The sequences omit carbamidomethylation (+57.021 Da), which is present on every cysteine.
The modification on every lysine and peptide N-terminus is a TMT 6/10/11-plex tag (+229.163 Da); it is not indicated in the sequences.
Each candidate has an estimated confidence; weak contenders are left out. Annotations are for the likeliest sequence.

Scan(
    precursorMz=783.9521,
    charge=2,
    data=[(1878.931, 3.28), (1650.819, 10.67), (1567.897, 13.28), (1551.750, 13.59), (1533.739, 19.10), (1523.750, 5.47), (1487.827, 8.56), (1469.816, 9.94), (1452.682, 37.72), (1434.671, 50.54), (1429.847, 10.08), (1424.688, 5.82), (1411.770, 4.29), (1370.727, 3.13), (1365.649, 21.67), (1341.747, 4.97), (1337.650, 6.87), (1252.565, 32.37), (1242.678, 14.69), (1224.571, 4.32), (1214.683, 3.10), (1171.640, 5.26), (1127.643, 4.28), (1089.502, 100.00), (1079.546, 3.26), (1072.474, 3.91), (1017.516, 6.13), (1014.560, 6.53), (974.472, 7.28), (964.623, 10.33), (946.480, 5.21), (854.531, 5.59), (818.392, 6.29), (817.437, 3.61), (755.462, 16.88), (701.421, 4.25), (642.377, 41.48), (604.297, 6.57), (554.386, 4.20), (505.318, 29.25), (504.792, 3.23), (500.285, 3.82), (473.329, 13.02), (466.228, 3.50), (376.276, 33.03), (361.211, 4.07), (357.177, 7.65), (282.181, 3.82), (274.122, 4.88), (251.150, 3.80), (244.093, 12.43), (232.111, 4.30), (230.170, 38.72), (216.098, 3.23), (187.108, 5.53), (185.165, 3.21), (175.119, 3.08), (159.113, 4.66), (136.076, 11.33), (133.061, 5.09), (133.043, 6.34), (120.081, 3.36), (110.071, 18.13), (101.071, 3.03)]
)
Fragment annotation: 101.071 [Q immonium], 120.081 [F immonium], 230.170 [whole tag], 361.211 [b1+], 376.276 [y1+], 604.297 [b3+], 818.392 [b5+]
Putative IDs: {"MQDVDLFIK": "fairly high, 90%"}
Formula: C66[13C]8H121N13[15N]2O19S | Mass error: +0.2 ppm | Explained intensity: 13% | Bonds covered: 4 of 8 | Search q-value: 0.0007 | From protein: O-phosphoseryl-tRNA(Sec) selenium transferase (SEPSECS, Q9HD40) | Residues: 444-452 | Order taken from the database: Q2-D3, V4-D5, L6-I8

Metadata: Sample organism: Homo sapiens. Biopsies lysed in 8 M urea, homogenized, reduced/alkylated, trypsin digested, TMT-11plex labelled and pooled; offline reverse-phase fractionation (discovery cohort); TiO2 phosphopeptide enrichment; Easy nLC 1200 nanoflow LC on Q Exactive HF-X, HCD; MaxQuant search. Recorded for this sample: material: esophageal biopsy; multiplexed: Barrett's esophagus, paired adjacent normal and non-Barrett's control biopsies. Digestion was done with trypsin. The instrument was Q Exactive HF-X. Charge deconvolution was applied to those fragments whose charge was readable.